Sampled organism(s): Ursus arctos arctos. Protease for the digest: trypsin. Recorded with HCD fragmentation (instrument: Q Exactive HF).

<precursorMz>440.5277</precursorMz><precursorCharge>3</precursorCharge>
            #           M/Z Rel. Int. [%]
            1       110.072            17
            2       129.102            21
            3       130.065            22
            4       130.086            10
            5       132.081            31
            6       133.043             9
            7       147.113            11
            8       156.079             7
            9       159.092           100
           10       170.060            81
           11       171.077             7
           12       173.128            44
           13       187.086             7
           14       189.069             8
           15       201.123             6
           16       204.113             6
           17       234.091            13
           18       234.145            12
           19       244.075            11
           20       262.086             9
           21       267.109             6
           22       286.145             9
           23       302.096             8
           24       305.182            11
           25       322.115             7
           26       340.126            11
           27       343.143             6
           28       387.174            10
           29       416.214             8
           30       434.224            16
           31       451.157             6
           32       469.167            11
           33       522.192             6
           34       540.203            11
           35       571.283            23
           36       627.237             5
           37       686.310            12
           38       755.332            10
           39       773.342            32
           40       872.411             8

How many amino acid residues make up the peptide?
Number of residues: 11.

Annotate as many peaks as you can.
147.113 y1 +K, 234.145 y2 +S, 305.182 y3 +A, 434.224 y4 +E, 571.283 y5 +H, 286.145 y5++, 686.310 y6 +N[+0.9840], 773.342 y7 +S, 387.174 y7++, 872.411 y8 +V, 129.102 y1-H2O, 130.086 y1-NH3, 416.214 y4-H2O, 755.332 y7-H2O, 173.128 internal TV-CO, 201.123 internal TV, 234.091 internal C[+57.0215]T-CO, 244.075 internal C[+57.0215]T-H2O, 262.086 internal C[+57.0215]T, 267.109 internal HE, 322.115 internal SN[+0.9840]H-H2O, 340.126 internal SN[+0.9840]H, 469.167 internal SN[+0.9840]HE, 110.072 Imm-H, 133.043 Imm-C(cam), 159.092 Imm-W

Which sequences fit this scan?
WC[+57.0215]TVSN[+0.9840]HEASK, 99%

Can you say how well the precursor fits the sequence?
theoretical_mz=440.5277; error=+0.1 ppm.

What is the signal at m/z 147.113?
The identity of the m/z 147.113 peak is y1: the last residue (K), charge 1+.

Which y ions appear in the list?
y1, y2, y3, y4, y5, y6, y7 and y8.

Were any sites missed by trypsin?
Missed cleavages: none.